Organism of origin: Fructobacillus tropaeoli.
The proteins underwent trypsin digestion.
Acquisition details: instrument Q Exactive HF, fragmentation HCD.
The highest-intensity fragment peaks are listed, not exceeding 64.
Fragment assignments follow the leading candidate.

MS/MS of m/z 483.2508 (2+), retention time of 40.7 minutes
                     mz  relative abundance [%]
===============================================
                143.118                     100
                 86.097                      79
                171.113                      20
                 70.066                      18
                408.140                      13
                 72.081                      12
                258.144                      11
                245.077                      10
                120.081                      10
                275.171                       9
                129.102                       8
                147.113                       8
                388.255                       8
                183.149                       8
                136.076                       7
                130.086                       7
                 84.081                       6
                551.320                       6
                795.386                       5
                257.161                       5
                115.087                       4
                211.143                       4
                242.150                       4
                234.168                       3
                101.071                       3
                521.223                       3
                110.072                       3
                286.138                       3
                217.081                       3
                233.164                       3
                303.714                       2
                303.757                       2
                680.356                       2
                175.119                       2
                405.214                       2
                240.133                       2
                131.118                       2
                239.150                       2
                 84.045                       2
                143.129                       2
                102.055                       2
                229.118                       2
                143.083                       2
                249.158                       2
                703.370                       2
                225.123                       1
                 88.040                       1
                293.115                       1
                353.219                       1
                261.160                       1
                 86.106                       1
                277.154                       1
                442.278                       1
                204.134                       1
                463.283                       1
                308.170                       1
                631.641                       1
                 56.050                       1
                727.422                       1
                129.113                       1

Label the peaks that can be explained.
- y(1) +K, 147.113
- y(2) +Q, 275.171
- y(3) +L, 388.255
- y(4) +Y, 551.320
- y(5) +E, 680.356
- y(6) +D, 795.386
- b(2) +GL, 171.113
- b(3) +D, 286.138
- y(1)-H2O, 129.102
- y(1)-NH3, 130.086
- y(2)-H2O, 257.161
- a(2), 143.118
- a(3), 258.144
- DE-CO internal, 217.081
- LD internal, 229.118
- LQ internal, 242.150
- DE internal, 245.077
- YL-CO internal, 249.158
- YL internal, 277.154
- EY internal, 293.115
- YLQ internal, 405.214
- DEY internal, 408.140
- LDEY internal, 521.223
- E-H2O immonium, 84.045
- K-NH3 immonium, 84.081
- L/I immonium, 86.097
- D immonium, 88.040
- Q immonium, 101.071
- E immonium, 102.055
- Y immonium, 136.076

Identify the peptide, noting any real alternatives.
GLDEYLQK - almost certain, 99%